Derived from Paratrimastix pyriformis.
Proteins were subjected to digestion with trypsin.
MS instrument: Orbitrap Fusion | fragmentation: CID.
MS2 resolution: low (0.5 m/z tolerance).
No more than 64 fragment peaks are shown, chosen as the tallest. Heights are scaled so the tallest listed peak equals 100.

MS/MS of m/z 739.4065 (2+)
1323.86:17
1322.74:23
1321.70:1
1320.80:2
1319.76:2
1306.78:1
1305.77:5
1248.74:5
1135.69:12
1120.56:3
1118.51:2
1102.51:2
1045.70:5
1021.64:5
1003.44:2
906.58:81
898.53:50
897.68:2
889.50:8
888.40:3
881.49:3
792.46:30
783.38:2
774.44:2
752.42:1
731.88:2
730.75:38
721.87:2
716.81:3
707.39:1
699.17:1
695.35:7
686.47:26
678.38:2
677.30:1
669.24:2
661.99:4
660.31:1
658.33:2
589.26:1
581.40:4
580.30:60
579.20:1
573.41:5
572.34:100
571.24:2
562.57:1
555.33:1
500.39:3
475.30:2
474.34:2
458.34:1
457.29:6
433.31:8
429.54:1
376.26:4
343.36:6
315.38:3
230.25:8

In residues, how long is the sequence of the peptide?
Its length is 9 residues.

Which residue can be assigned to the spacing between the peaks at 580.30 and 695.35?
Between the peaks lies a gap of 115.05, matching aspartate (D), for which the residue mass is 115.03.

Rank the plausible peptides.
[+229.1629]-LNDNPDFGK[+229.1629], near certain

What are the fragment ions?
a1 315.38; b1 343.36; y1 376.26; y2 433.31; b2 457.29; b2 M+1 458.34; b3 572.34; b3 M+1 573.41; y3 580.30; y3 M+1 581.40; b4-NH3 669.24; y4-NH3 678.38; b4 686.47; y4 695.35; parent-H2O^2 730.75; b5 783.38; y5 792.46; b6-NH3 881.49; y6-H2O 888.40; y6-NH3 889.50; b6 898.53; y6 906.58; y7 1021.64; b7 1045.70; b8 1102.51; y8 1135.69

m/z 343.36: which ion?
Ion b1 is the peak at m/z 343.36: the first residue (L), charge 1+.